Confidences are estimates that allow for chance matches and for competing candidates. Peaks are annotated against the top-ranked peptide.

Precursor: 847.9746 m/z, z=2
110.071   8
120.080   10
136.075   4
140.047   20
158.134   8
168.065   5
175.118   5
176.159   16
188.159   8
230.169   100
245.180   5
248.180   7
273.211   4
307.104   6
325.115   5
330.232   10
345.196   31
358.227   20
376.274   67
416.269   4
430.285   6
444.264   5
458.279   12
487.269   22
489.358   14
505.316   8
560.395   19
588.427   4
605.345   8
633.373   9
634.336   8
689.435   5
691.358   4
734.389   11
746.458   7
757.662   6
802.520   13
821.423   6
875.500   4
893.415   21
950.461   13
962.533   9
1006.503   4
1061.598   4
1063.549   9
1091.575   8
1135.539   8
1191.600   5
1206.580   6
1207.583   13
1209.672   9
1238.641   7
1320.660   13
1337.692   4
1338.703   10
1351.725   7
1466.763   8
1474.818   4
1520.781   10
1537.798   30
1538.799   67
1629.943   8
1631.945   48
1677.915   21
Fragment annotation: y1 376.274, y2 489.358, y3 560.395, y4 689.435, y5 802.520, y8 1061.598, b1 358.227, b2 487.269, b3 634.336, b4 691.358, b6 893.415, b7 1006.503, b8 1135.539, b9 1206.580, a1 330.232, imm. F 120.080, tag ion 230.169
Assignment: [+229.1629]-QEFGSDLEALK[+229.1629] (0.99)
Mods: a TMT 6/10/11-plex tag on the N-terminus and a TMT 6/10/11-plex tag on K11; Formula: C70[13C]8H125N15[15N]2O24; Theoretical neutral mass: 1693.9292 Da; Mass error: +3.2 ppm; Matched intensity: 39%; Bonds covered: 9 of 10; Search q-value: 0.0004; Source protein: Cytochrome c oxidase subunit 4 (NEMVEDRAFT_v1g240152, A7RRF4); Species: Nematostella vectensis; Measured neutral mass: 1693.935 Da

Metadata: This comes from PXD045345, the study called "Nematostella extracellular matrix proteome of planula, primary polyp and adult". The sample was prepared from Nematostella vectensis. Experimental condition: material: decellularized mesoglea (extracellular matrix). Proteolysis was carried out with trypsin. For these measurements the instrument was Q Exactive.